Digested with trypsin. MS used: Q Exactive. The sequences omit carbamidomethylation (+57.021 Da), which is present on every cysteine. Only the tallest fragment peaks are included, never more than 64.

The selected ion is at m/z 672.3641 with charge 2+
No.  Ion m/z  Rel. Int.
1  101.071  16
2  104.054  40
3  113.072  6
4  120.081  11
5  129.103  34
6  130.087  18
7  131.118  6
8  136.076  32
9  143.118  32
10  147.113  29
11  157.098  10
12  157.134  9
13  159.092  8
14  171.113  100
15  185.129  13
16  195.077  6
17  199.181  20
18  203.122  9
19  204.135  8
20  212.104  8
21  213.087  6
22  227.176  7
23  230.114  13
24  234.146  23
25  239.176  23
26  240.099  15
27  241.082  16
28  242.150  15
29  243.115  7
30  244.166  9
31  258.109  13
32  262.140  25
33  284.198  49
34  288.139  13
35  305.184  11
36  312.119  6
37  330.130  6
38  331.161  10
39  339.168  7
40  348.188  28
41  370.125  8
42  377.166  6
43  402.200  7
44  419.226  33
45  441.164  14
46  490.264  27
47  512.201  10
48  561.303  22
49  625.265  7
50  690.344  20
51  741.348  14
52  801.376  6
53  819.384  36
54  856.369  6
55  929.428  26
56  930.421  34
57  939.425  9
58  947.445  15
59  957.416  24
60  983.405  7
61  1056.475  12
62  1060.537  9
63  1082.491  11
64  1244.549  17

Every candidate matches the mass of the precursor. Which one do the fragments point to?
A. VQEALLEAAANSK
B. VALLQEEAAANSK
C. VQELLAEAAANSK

B. The b and y ions that match come to 7 for A, 12 for B and 7 for C.

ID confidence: 0.99
Marked peaks: 101.071: Q immonium, 129.103: y1-H2O, 130.087: y1-NH3, 143.118: a2, 147.113: y1, 157.134: int. AL-CO, 171.113: b2, 185.129: int. AL, 199.181: int. LL-CO, 227.176: int. LL, 230.114: int. QE-CO, 234.146: y2, 240.099: int. QE-H2O, 242.150: int. LQ, 258.109: int. QE, 284.198: b3, 312.119: int. EEA-H2O, 330.130: int. EEA, 331.161: y3-NH3, 348.188: y3, 402.200: y4-NH3, 419.226: y4, 490.264: y5, 561.303: y6, 690.344: y7, 801.376: y8-H2O, 819.384: y8, 929.428: y9-H2O, 930.421: y9-NH3, 947.445: y9, 1060.537: y10